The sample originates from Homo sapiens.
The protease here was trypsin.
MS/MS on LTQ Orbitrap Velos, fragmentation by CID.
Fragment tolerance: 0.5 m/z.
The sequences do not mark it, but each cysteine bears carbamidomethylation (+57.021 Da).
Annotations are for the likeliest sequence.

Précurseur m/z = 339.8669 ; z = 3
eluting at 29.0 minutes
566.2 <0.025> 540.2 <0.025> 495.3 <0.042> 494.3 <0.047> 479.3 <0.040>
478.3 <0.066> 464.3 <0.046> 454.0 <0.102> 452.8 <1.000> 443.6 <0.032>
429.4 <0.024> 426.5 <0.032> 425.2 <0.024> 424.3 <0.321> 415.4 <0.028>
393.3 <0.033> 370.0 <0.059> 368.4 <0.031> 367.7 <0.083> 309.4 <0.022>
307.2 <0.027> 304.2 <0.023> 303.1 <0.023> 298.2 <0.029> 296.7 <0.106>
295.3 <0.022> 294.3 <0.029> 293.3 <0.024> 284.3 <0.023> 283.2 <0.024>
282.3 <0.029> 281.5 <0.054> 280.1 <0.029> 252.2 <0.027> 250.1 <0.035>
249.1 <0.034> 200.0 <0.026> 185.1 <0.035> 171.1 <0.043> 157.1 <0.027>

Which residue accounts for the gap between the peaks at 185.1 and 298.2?
Gap: 113.1 | Match: leucine or isoleucine (L/I) | Residue mass: 113.1

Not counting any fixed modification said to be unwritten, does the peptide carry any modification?
Yes, it bears a heavy SILAC label on R9.

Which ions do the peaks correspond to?
ion	m/z
y8++	452.8
y7++	424.3
b6++	296.7
y6++	367.7
b5	478.3
y1	185.1
y2	298.2

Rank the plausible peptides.
LGLGHNQIR(+10)
Est. probability: 99%